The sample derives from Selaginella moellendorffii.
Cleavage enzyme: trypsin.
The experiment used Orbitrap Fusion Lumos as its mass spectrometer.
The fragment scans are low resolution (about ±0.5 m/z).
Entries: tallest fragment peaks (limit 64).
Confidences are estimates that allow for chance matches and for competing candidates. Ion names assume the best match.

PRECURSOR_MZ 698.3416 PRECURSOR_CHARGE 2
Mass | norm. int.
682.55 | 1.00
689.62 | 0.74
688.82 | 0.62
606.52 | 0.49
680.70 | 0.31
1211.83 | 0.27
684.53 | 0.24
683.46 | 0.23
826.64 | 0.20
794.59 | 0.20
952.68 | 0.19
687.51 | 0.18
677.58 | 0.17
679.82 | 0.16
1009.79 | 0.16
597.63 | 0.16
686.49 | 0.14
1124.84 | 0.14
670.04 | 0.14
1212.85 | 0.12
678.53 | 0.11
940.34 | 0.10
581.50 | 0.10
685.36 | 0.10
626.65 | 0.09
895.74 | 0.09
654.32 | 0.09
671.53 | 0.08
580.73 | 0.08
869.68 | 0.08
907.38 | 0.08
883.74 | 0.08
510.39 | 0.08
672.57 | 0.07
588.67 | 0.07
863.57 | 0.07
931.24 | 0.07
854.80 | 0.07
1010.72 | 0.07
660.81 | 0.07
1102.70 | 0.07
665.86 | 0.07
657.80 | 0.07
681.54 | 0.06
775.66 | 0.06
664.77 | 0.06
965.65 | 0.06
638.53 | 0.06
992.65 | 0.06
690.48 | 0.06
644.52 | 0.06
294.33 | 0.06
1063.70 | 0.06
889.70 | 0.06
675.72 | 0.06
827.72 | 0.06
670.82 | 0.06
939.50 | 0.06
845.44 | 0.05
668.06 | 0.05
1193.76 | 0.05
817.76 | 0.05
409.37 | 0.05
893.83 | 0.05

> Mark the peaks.
y2 +FK (294.33) | y3 +D (409.37) | y4 +T (510.39) | y5 +A (581.50) | y7 +VN (794.59) | y8 +T (895.74) | y9 +G (952.68) | y10 +G (1009.79) | y11 +D (1124.84) | y12 +S (1211.83) | y12^2 (606.52) | b12 (1102.70) | y6-H2O (677.58) | y10-NH3 (992.65) | y12-H2O (1193.76) | y12-H2O^2 (597.63) | b10-NH3 (869.68) | p-H2O^2 (689.62) | y10 M+1 (1010.72) | y12 M+1 (1212.85)

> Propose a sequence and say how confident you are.
1. AISDGGTVNATDFK	near certain